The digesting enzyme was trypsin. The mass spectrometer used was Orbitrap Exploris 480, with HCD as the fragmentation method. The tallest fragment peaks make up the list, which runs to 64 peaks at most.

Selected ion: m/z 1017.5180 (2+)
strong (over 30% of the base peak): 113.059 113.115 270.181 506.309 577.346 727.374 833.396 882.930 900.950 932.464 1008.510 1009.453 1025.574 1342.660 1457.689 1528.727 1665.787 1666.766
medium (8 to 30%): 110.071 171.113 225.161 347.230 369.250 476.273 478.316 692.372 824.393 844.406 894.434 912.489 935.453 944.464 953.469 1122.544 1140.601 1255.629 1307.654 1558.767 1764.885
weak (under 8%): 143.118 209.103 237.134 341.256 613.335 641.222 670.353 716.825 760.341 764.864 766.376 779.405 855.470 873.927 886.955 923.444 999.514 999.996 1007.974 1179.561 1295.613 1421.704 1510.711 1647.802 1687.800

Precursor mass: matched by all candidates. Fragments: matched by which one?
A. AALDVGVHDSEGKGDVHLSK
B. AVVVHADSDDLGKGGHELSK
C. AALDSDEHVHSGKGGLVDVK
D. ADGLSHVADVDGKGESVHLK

B fits best. Matched b and y ion counts: 5 for A, 36 for B, 1 for C and 2 for D.

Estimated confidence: firm
Peak identities: y16++ at 833.396 | p-H2O++ at 1008.510 | y15 at 1528.727 | b3 at 270.181 | y17++ at 882.930 | y16 at 1665.787 | b5 at 506.309 | b18++ at 900.950 | y14 at 1457.689 | y10 at 1025.574 | b10 at 1009.453 | y18++ at 932.464 | y7 at 727.374 | b6 at 577.346 | y13 at 1342.660 | b7 at 692.372 | b19++ at 944.464 | y11 at 1140.601 | b2 at 171.113 | y9 at 912.489 | a5 at 478.316 | Imm-H at 110.071 | b9 at 894.434 | b17++ at 844.406 | b13 at 1307.654 | b11 at 1122.544 | b4 at 369.250 | y4 at 476.273 | y3 at 347.230 | y16-H2O++ at 824.393 | b19-H2O++ at 935.453 | y12 at 1255.629 | b16 at 1558.767 | y6 at 670.353 | a2 at 143.118 | b12 at 1179.561 | y8 at 855.470 | a4 at 341.256 | y5 at 613.335 | y17-H2O++ at 873.927 | y15-H2O at 1510.711 | b17 at 1687.800 | internal-HA at 209.103 | b15 at 1421.704 | b8 at 779.405 | internal-VH at 237.134 | y15++ at 764.864